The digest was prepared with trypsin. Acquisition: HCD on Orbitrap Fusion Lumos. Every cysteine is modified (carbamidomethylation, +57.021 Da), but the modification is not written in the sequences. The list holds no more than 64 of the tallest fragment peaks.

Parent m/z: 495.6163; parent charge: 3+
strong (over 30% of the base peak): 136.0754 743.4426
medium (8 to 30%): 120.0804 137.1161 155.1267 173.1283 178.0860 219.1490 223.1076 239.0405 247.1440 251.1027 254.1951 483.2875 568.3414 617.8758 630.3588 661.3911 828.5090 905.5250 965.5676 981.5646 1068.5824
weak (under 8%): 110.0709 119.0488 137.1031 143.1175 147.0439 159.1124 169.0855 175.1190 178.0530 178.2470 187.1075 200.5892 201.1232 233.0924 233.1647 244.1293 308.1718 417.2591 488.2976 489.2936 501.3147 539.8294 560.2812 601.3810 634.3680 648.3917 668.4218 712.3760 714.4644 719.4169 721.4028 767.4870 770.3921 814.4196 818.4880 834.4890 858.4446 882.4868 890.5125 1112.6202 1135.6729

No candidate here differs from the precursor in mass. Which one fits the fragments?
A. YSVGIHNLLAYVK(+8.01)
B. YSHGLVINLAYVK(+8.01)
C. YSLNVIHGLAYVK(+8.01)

YSVGIHNLLAYVK(+8.01), listed as A.

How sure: 0.99
Fragment assignments: 155.1267 (y1), 254.1951 (y2), 417.2591 (y3), 488.2976 (y4), 601.3810 (y5), 714.4644 (y6), 828.5090 (y7), 965.5676 (y8), 483.2875 (y8^2), 539.8294 (y9^2), 1135.6729 (y10), 568.3414 (y10^2), 617.8758 (y11^2), 661.3911 (y12^2), 251.1027 (b2), 1068.5824 (b10), 137.1161 (y1-18), 233.0924 (b2-18), 223.1076 (a2), 159.1124 (SV-28 internal), 187.1075 (SV internal), 244.1293 (SVG internal), 308.1718 (GIH internal), 110.0709 (Imm-H), 136.0754 (Imm-Y)